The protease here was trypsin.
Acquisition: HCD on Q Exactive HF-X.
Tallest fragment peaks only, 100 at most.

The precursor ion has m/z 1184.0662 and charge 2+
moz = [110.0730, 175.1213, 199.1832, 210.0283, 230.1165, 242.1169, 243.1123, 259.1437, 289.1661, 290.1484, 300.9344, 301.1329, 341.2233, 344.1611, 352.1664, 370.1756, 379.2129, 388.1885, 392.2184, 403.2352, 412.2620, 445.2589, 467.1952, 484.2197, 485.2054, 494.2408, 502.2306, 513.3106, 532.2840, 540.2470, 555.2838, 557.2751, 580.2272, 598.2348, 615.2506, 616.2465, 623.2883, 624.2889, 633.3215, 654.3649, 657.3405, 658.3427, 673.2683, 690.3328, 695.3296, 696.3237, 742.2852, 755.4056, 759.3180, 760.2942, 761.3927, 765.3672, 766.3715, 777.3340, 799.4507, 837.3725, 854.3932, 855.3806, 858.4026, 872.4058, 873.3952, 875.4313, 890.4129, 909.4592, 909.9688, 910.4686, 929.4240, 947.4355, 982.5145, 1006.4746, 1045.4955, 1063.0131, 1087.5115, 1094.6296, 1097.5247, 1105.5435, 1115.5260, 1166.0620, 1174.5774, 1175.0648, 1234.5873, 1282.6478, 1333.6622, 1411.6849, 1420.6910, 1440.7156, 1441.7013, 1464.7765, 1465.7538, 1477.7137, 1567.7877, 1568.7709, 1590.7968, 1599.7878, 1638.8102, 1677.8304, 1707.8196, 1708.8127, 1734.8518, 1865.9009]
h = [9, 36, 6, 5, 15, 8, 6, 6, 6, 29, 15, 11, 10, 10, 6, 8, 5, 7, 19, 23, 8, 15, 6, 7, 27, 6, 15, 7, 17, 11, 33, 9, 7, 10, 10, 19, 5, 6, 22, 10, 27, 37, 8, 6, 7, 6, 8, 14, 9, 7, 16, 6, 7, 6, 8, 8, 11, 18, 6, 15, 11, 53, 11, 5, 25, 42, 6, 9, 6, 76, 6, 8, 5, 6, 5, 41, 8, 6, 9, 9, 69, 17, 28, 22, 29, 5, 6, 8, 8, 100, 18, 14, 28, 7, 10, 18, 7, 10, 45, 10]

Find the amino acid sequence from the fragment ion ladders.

Neutral mass 2366.118 Da (precursor m/z 1184.0662, 2+).

For the y series, read from the C-terminus and start from water plus a proton (19.018):
y1 175.1213: +156.1035 = R
y2 290.1484: +115.0271 = D
y3 403.2352: +113.0868 = L/I
y4 532.2840: +129.0488 = E
y5 633.3215: +101.0375 = T
y6 761.3927: +128.0712 = Q
y7 875.4313: +114.0386 = N
y8 1006.4746: +131.0433 = M
y9 1105.5435: +99.0689 = V
y10 1234.5873: +129.0438 = E
y11 1333.6622: +99.0749 = V
y12 1420.6910: +87.0288 = S
y13 1477.7137: +57.0227 = G
y14 1590.7968: +113.0831 = L/I
y15 1677.8304: +87.0336 = S
y16 1734.8518: +57.0214 = G
y17 1865.9009: +131.0491 = M
From the end of the y ladder to the whole peptide (MH+): 501.22 = a gap (residues unknown)

b series, read from the N-terminus, starting from a proton (1.007):
b(n) 388.1885: +387.1812 = a gap (residues unknown)
b(n) 502.2306: +114.0421 = N
b(n) 777.3340: +275.1034 = a gap (could be M(+15.99) + Q, in either order)
b(n) 890.4129: +113.0789 = L/I
b(n) 947.4355: +57.0226 = G

What the steps support is [gap 387.1812]NMGSLGSVEVMNQTELDR; they leave the rest open. L is written for L/I.

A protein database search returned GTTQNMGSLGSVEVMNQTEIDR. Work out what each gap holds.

Gap 387.1812 -> GTTQ (387.175)
The peptide's calculated mass is 2366.084 Da.

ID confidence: 99%
Peak annotations:
175.1213 y1
290.1484 y2
403.2352 y3
532.2840 y4
633.3215 y5
761.3927 y6
875.4313 y7
1006.4746 y8
1105.5435 y9
1234.5873 y10
1333.6622 y11
1420.6910 y12
1477.7137 y13
1590.7968 y14
1677.8304 y15
1734.8518 y16
1865.9009 y17
388.1885 b4
502.2306 b5
777.3340 b8
890.4129 b9
947.4355 b10
858.4026 y7-NH3
1045.4955 y19-H2O 2+
242.1169 b3-H2O
370.1756 b4-H2O
484.2197 b5-H2O
485.2054 b5-NH3
616.2465 b6-NH3
673.2683 b7-NH3
759.3180 b8-H2O
872.4058 b9-H2O
873.3952 b9-NH3
929.4240 b10-H2O
1115.5260 b12-H2O
1175.0648 p-H2O 2+
230.1165 internal TQ
243.1123 internal QN
344.1611 internal TQN